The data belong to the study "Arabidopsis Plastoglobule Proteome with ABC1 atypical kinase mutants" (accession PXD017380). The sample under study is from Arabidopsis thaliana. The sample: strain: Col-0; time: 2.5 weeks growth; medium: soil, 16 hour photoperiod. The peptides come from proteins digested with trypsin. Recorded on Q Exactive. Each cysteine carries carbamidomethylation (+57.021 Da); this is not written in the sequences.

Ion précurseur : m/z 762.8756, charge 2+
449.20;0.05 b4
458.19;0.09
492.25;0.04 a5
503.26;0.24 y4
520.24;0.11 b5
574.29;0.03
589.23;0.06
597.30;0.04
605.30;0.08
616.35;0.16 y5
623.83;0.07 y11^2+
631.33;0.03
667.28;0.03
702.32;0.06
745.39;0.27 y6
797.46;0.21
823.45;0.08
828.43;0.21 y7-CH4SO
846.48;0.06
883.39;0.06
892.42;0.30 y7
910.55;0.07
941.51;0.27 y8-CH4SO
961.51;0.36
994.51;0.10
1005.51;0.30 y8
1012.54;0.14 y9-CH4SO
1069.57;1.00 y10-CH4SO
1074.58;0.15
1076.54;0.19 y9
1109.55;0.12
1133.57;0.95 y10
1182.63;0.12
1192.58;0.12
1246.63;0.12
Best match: DYIGALM(ox)ELAQER
P(correct): 0.99
Molecular formula: C65H105N17O23S | Theoretical neutral mass: 1523.7290 Da | Protein match: Translation factor GUF1 homolog, chloroplastic (At5g08650, Q9FNM5) | Position in protein: 494-506 | Organism: Arabidopsis thaliana | Neutral mass: 1523.737 Da | Order taken from the database: D1-Y2, A10-R13